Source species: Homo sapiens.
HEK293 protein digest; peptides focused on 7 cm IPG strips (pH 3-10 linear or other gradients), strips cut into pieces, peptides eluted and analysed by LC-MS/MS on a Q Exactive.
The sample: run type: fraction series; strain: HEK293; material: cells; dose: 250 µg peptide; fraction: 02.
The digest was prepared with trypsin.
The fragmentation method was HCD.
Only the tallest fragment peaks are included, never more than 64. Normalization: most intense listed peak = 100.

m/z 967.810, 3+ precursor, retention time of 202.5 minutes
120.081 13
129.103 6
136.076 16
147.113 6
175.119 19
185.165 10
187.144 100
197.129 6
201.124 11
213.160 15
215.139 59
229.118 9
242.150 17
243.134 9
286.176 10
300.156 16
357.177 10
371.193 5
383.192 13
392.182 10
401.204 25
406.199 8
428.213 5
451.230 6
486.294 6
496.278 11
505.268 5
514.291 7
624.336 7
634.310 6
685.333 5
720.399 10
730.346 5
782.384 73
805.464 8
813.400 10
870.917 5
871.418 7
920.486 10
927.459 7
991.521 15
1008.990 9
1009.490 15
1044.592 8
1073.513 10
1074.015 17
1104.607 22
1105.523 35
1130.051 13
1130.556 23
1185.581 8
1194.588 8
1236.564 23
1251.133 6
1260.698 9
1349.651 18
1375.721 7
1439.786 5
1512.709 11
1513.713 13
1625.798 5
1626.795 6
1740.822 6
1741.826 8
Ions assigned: 175.119 = y1 | 451.230 = y3 | 685.333 = y5 | 782.384 = y6 | 1105.523 = y8 | 1236.564 = y9 | 1349.651 = y10 | 1512.709 = y11 | 1625.798 = y12 | 813.400 = y12^2 | 1740.822 = y13 | 870.917 = y13^2 | 927.459 = y14^2 | 1008.990 = y15^2 | 1073.513 = y16^2 | 1130.051 = y17^2 | 215.139 = b2 | 286.176 = b3 | 401.204 = b4 | 514.291 = b5 | 1185.581 = y18-H2O^2 | 197.129 = b2-H2O | 383.192 = b4-H2O | 496.278 = b5-H2O | 187.144 = a2 | 486.294 = a5 | 201.124 = int DL-CO | 229.118 = int DL | 243.134 = int LQ(deam) | 300.156 = int LAD | 392.182 = int YLD | 406.199 = int LEY | 505.268 = int YLDL | 120.081 = F immonium | 136.076 = Y immonium | 871.418 = y13^2 iso1 | 1009.490 = y15^2 iso1 | 1074.015 = y16^2 iso1 | 1130.556 = y17^2 iso1 | 1513.713 = y11 iso1 | 1626.795 = y12 iso1 | 1741.826 = y13 iso1
Hits:
1) TLADLQ(deam)LEYLDLYLMHWPYAFER	75%
2) TLADLQLEYLDLYLMHWPYAFER isolated at M+1	20%
A deamidated peptide is hard to tell from a heavier isotope of the unmodified one.
Protein match: Aldo-keto reductase family 1 member A1 (AKR1A1, P14550)
Residues: 98-120
Protein's organism: Homo sapiens
Measured neutral mass: 2900.408 Da